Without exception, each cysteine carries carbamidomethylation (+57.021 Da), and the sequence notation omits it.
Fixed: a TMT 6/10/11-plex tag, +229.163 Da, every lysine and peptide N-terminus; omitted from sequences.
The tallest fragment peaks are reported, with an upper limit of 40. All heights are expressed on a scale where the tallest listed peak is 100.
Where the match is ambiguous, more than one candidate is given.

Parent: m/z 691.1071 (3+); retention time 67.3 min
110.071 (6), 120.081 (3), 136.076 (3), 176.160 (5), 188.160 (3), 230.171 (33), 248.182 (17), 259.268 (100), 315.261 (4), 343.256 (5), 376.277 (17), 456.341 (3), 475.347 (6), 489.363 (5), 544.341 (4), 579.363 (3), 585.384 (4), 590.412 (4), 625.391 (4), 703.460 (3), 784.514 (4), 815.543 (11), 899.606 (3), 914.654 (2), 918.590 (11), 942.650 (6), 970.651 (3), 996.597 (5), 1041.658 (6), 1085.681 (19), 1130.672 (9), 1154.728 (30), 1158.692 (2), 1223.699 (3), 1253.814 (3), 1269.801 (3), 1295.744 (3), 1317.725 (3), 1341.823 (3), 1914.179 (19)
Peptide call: KIAAGADAIVLDVK, probable
Modifications: only the fixed ones
Elemental formula: C86[13C]12H170N19[15N]3O25
Mass error: -1.3 ppm
Intensity explained: 26%
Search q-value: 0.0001
Source protein: Pyrimidine-nucleoside phosphorylase (pdp, P39142)
Order not shown by the fragments: K1-G5, A8-I9, L11-D12
What each peak is: 230.171 whole tag, 376.277 y1, 475.347 y2, 703.460 y4, 784.514 y5-H2O, 899.606 b5, 942.650 a6, 970.651 b6, 1085.681 b7, 1269.801 b9

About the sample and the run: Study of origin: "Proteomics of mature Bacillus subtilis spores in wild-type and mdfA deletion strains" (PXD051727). Sample organism: Bacillus subtilis PY79. Sample details: strain: PY79; material: mature spores; extract: high pH reversed-phase peptide fraction; fraction: 6. Enzymatic digestion was performed using trypsin. Data were collected on Orbitrap Fusion.